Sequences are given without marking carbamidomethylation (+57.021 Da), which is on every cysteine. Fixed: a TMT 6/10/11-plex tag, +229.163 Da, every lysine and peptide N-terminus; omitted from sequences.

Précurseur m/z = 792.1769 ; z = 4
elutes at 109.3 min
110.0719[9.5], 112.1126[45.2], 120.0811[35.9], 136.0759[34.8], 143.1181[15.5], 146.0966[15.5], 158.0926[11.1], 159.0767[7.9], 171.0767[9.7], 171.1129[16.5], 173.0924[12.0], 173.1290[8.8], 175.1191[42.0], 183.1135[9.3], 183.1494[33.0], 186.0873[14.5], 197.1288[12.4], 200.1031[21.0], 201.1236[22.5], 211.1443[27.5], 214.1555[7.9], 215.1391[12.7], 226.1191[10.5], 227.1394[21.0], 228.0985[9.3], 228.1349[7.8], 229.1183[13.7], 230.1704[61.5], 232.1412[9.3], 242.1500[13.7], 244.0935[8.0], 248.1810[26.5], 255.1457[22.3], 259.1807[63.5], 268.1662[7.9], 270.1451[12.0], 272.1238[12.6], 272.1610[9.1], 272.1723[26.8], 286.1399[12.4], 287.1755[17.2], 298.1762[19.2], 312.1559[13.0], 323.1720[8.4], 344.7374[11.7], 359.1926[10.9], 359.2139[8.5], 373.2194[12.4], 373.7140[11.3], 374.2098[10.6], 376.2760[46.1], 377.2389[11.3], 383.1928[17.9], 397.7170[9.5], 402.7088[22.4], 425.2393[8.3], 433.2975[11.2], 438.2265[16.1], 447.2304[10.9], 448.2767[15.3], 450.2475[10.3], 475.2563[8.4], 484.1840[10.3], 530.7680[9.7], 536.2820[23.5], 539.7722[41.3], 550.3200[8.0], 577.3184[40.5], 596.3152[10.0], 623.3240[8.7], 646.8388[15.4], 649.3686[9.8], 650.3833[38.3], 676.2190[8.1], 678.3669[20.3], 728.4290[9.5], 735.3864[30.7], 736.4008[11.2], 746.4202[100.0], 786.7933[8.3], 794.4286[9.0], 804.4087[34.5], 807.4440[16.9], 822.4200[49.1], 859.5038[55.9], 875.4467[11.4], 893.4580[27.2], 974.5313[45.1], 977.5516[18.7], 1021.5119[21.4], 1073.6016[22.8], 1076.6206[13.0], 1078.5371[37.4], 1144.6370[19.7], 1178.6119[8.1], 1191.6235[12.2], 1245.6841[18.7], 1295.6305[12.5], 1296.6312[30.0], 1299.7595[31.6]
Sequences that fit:
1) FAETGSAQGLTSTVLDLTAVDLPLYTPR [almost certain, 99%]
Chemical formula: C139[13C]4H230N33[15N]O46
Calculated mass: 3164.6808 Da
Source protein: NADPH-dependent FMN reductase-like domain-containing protein (Synpcc7942_1375, Q31NG4)
Organism: Synechococcus elongatus
Ion assignments: 120.08: imm. F, 136.08: imm. Y, 143.12: internal-GL-CO, 158.09: y1-NH3, 159.08: internal-TG, 171.11: internal-GL, 173.09: internal-TA, 173.13: internal-TV-CO, 175.12: y1, 183.11: internal-TV-H2O, 183.15: internal-LP-CO, 186.09: internal-QG, 197.13: internal-LT-H2O, 200.10: internal-AQ, 201.12: internal-TV, 211.14: internal-LP, 215.14: internal-LT, 229.12: internal-LD, 230.17: tag ion, 255.15: y2-NH3, 272.16: internal-GLT, 272.17: y2, 286.14: internal-AVD, 359.19: internal-GLTS, 373.22: y3, 373.71: y6++, 374.21: internal-PLY, 377.24: b1, 425.24: internal-VDLP, 448.28: b2, 475.26: internal-PLYT, 536.28: y4, 577.32: b3, 649.37: y5, 678.37: b4, 735.39: b5, 746.42: y6, 794.43: a6, 804.41: b6-H2O, 822.42: b6, 859.50: y7, 875.45: b7-H2O, 893.46: b7, 974.53: y8, 1021.51: b8, 1073.60: y9, 1078.54: b9, 1144.64: y10, 1191.62: b10, 1245.68: y11

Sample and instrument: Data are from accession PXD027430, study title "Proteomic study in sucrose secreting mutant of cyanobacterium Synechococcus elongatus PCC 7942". Species of origin: Synechococcus elongatus PCC 7942 = FACHB-805. Experimental condition: strain: PCC 7942. Enzyme used for proteolysis: trypsin. Spectra were acquired on Q Exactive HF.